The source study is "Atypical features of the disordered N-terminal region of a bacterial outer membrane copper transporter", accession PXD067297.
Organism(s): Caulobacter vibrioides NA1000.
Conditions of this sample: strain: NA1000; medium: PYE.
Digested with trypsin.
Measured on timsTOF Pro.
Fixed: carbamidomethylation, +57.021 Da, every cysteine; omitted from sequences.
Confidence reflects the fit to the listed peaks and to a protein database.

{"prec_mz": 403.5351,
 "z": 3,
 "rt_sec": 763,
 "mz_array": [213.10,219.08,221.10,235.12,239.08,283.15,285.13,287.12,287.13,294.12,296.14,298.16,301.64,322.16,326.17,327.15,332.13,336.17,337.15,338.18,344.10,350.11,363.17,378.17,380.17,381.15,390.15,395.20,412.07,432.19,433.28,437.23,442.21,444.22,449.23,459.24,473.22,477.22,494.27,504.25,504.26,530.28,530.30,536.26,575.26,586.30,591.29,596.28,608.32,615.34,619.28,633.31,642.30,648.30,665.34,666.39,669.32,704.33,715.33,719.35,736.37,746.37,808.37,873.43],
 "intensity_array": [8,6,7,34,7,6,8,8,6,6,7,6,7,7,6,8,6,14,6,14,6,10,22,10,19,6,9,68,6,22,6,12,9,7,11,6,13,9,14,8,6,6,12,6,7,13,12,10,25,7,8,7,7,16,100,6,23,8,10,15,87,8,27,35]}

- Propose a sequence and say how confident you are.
  THPHAGNVGYR
Estimated confidence: 0.99
Could also be: none close

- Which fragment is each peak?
  m/z 221.10: b2-H2O+
m/z 235.12: int. HP
m/z 336.17: b3+
m/z 338.18: y2+
m/z 378.17: y3-NH3+
m/z 380.17: int. HAGN
m/z 395.20: y3+
m/z 473.22: b4+
m/z 494.27: y4+
m/z 591.29: y5-NH3+
m/z 608.32: y5+
m/z 648.30: y6-NH3+
m/z 665.34: y6+
m/z 715.33: b7+
m/z 719.35: y7-NH3+
m/z 736.37: y7+
m/z 873.43: y8+

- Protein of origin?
  Carboxypeptidase G2 (CCNA_01677, A0A0H3C8N3), residues 148 to 158.

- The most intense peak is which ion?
  The peak at m/z 665.34 is the ion y6+, which here means the last 6 residues (GNVGYR), charge 1+.

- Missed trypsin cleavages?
  The peptide contains none.